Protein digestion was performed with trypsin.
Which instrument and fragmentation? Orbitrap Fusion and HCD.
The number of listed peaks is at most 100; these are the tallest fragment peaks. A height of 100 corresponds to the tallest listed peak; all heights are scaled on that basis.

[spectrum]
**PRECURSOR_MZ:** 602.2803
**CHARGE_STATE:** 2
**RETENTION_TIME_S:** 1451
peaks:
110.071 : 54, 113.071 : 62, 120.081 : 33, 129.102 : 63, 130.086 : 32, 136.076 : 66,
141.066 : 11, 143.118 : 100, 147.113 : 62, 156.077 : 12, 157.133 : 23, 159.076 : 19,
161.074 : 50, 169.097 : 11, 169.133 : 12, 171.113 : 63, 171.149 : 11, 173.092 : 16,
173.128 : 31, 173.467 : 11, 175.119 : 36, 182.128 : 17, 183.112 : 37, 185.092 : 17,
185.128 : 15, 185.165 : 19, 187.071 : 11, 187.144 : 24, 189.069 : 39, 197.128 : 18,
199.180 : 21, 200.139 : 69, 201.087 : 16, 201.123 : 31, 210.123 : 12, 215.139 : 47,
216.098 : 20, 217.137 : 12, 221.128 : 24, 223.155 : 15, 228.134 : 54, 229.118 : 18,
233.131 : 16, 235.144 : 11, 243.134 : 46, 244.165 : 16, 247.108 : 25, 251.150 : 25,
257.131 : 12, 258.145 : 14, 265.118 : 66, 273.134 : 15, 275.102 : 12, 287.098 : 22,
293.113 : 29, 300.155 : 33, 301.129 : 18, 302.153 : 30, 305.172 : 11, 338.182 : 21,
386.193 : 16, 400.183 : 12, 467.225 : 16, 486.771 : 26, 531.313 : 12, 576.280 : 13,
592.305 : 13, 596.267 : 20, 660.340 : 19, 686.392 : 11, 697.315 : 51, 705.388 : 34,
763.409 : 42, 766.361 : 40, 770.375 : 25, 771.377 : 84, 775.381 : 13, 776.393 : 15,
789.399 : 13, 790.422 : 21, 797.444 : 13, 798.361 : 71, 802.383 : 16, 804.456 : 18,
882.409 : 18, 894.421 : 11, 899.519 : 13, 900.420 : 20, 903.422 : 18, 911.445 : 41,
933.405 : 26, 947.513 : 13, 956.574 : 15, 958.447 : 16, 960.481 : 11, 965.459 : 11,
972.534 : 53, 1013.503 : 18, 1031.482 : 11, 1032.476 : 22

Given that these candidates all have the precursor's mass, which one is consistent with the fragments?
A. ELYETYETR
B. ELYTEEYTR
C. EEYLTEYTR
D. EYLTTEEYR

D
Count of matched b and y ions: 3 for A, 4 for B, 1 for C and 8 for D.

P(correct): 0.99
Peak assignments:
imm Y: 136.076
y1+: 175.119
a2+: 265.118
b2-H2O+: 275.102
b2+: 293.113
y2+: 338.182
y3+: 467.225
y4+: 596.267
y5+: 697.315
y6+: 798.361
y7-NH3+: 894.421
y7+: 911.445